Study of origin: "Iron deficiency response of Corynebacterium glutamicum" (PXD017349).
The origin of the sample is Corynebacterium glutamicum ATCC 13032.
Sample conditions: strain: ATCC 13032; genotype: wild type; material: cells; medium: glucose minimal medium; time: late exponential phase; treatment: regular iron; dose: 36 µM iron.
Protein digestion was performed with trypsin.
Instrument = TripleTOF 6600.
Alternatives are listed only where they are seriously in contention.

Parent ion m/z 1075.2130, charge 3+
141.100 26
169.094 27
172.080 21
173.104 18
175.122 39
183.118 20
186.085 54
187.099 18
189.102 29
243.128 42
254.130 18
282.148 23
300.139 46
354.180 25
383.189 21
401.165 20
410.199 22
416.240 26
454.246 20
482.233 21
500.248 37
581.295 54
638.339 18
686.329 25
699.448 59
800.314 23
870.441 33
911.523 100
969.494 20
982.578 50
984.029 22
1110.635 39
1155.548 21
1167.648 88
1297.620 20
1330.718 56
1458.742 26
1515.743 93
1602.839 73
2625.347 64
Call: GGGQVTVTVDTLEGAVHSGQYGGAAPDAVAALVR - very likely
Mods: none; Molecular formula: C138H223N41O48; Error: -3.0 ppm; Matched intensity: 52%; Backbone bonds with an ion: 12 of 33; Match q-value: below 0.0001; From protein: Acetylornithine deacetylase/Succinyl-diaminopimelate desuccinylase and related deacylases (Cgl2726, Q8NM54); Position in protein: 206-239; Organism: Corynebacterium glutamicum; Measured neutral mass: 3222.617 Da
Ion assignments:
141.100 26 unknown
169.094 27 unknown
172.080 21 unknown
173.104 18 unknown
175.122 39 y1+
183.118 20 unknown
186.085 54 unknown
187.099 18 unknown
189.102 29 unknown
243.128 42 unknown
254.130 18 unknown
282.148 23 unknown
300.139 46 unknown
354.180 25 unknown
383.189 21 unknown
401.165 20 unknown
410.199 22 unknown
416.240 26 unknown
454.246 20 unknown
482.233 21 b6-H2O+
500.248 37 b6+
581.295 54 b7-H2O+
638.339 18 unknown
686.329 25 unknown
699.448 59 y7+
800.314 23 unknown
870.441 33 y18++
911.523 100 y9+
969.494 20 unknown
982.578 50 y10+
984.029 22 unknown
1110.635 39 y12+
1155.548 21 unknown
1167.648 88 y13+
1297.620 20 b14-NH3+
1330.718 56 y14+
1458.742 26 y15+
1515.743 93 unknown
1602.839 73 y17+
2625.347 64 y27+